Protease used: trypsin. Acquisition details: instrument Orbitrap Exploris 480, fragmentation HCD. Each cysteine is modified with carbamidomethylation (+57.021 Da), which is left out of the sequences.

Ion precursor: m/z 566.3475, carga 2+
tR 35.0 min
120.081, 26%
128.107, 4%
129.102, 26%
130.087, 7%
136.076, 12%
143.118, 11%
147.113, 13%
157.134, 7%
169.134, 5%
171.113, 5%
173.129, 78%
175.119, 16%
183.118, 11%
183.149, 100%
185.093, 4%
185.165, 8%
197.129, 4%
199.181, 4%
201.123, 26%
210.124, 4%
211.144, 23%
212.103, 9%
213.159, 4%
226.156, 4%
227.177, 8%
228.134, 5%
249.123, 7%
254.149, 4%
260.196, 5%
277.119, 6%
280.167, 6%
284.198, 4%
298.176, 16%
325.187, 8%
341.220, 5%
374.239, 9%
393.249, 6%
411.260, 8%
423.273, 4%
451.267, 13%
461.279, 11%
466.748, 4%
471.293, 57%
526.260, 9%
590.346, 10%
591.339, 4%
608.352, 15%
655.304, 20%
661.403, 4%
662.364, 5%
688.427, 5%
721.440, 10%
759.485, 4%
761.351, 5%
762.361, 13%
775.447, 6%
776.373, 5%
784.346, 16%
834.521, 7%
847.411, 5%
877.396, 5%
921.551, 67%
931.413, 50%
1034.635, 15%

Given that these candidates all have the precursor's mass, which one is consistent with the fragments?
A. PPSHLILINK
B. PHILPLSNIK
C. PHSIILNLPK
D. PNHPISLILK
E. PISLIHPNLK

PISLIHPNLK, listed as E. Matched b and y ions per candidate: 3 for A, 5 for B, 5 for C, 4 for D and 14 for E.

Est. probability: 0.99
Fragment matches: y1-18 (129.102), y1-17 (130.087), y1 (147.113), internal IS-28 (173.129), a2 (183.149), internal LI-28 (199.181), internal IS (201.123), b2 (211.144), internal PN (212.103), internal LI (227.177), internal NL (228.134), y2 (260.196), b3-18 (280.167), b3 (298.176), internal PNL (325.187), y3 (374.239), b4-18 (393.249), b4 (411.260), internal SLIH (451.267), y8^2+ (461.279), y4 (471.293), y5 (608.352), b6 (661.403), y6 (721.440), y7 (834.521), y8 (921.551), y9 (1034.635)